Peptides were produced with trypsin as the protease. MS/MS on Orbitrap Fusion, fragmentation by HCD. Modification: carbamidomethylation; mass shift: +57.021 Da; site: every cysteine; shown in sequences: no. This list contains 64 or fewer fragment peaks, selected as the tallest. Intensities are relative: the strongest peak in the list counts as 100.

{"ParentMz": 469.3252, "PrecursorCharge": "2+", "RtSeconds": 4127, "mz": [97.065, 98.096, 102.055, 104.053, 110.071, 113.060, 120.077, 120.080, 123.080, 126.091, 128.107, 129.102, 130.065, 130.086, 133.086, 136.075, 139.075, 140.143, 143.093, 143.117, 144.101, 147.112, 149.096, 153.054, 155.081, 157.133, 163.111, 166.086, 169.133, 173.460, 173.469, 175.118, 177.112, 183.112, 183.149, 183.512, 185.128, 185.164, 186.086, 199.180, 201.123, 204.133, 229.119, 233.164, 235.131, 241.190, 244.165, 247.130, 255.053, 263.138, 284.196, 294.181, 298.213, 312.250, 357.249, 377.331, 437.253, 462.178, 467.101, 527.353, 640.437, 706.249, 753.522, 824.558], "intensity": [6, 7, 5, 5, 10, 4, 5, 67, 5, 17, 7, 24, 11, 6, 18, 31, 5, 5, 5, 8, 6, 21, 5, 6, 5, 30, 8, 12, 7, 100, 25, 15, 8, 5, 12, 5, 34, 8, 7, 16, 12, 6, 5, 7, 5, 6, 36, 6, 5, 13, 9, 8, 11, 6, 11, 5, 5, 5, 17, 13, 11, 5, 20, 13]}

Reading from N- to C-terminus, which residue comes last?
K, that is, lysine.

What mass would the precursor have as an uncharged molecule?
First m/z − 1.00728, then × 2: 936.636 Da.

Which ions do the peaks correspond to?
129.10 is y1-H2O+; 130.09 is y1-NH3+; 147.11 is y1+; 157.13 is a2+; 185.13 is b2+; 244.17 is y2+; 284.20 is LLG internal; 298.21 is b3+; 357.25 is y3+; 527.35 is y5+; 640.44 is y6+; 753.52 is y7+; 824.56 is y8+

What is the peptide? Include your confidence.
IALLGLLPK
Est. probability: 99%

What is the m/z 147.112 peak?
m/z 147.112 is labelled y1+, which refers to the last residue (K), charge 1+.

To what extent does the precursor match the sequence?
Against the calculated m/z of 469.3259, the error is -1.4 ppm.